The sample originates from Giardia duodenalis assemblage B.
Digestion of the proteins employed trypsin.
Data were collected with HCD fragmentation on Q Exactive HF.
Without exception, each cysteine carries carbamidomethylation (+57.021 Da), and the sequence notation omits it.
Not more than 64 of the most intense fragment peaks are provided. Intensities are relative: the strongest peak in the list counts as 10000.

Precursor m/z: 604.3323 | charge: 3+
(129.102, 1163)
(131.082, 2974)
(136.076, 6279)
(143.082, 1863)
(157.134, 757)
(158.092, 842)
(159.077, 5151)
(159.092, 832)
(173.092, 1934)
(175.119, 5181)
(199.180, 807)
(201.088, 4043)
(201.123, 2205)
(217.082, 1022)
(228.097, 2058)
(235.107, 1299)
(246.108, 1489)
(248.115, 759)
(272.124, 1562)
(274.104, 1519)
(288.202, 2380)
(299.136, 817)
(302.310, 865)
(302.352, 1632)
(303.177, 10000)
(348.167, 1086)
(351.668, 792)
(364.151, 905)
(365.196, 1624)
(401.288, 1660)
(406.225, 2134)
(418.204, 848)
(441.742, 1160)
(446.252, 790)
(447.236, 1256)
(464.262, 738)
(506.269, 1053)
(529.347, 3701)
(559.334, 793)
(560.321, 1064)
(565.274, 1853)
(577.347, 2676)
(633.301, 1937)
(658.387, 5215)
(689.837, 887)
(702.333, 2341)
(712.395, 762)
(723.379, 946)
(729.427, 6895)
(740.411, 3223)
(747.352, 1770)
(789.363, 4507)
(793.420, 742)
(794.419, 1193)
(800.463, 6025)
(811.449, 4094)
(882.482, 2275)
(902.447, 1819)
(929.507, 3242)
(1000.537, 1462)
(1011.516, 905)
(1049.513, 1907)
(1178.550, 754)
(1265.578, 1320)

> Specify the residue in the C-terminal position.
That is arginine (R).

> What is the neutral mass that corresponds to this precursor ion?
Using (m/z − 1.00728) × 3, the mass is 1809.975 Da.

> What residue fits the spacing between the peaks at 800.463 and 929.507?
The gap comes to 129.044. The residue that fits is glutamate (E), residue mass 129.043.

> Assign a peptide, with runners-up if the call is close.
- QHVVLYAAEAAEQILR | near certain, 99%

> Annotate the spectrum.
immonium Y	136.08
int. AA	143.08
y1-NH3	158.09
int. AE-CO	173.09
y1	175.12
int. AE	201.09
int. YA	235.11
b2-H2O	248.12
int. AAE	272.12
y2	288.20
b3-NH3	348.17
b3	365.20
y3	401.29
b7(2+)	406.23
b8(2+)	441.74
b4-H2O	446.25
b4-NH3	447.24
b4	464.26
b9(2+)	506.27
y4	529.35
b5-H2O	559.33
b5-NH3	560.32
b5	577.35
y5	658.39
y6-NH3	712.40
b6-NH3	723.38
y6	729.43
b6	740.41
b7-NH3	794.42
y7	800.46
b7	811.45
b8	882.48
y8	929.51
y9	1000.54
b9	1011.52
Probably co-isolated: TGSADLSEFLSHFDQR, 3+, precursor 603.95. Ions: b2 159.08, b3 246.11, y2 303.18, y3 418.20, y4 565.27, y5 702.33, y6 789.36, y7 902.45, y8 1049.51